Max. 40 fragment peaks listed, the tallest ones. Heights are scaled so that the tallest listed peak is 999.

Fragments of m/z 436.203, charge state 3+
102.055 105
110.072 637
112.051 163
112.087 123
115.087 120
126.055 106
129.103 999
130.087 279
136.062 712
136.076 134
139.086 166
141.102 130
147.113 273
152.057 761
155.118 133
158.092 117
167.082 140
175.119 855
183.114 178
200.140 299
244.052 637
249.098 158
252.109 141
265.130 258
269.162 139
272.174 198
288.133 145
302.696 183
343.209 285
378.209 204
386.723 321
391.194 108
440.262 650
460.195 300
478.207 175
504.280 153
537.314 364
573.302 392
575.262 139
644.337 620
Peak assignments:
* 175.12 = y1
* 440.26 = y4
* 110.07 = imm(H)
* 537.31 = y5
* 343.21 = y3
* 478.21 = b4-H3PO4
* 249.10 = b2-H2O
* 288.13 = b5-H3PO4^2
* 269.16 = y5^2
* 575.26 = b5-H3PO4
* 112.09 = imm(R-NH3)
* 158.09 = y1-NH3
* 102.06 = a1
What it could be: {"EHQT(+79.97)PPPPPAR": "very strong"}
Theoretical neutral mass: 1305.5867 Da
Bond coverage: 4 of 10
Protein: Uncharacterized protein (NCU00541, V5IQL3)
Residues: 23-33
Specificity: one end was not made by the enzyme

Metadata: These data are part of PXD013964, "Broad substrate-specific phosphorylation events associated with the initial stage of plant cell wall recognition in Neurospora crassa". Sample organism: Neurospora crassa. Recorded for this sample: strain: FGSC 2489; genotype: wild type; medium: Vogel's salts, pre-grown on 2% sucrose; treatment: glucomannodextrins; dose: 2 mM; time: 2 minute; extract: IMAC phosphopeptide enrichment. The peptides result from digestion with trypsin. Spectra were acquired on Q Exactive.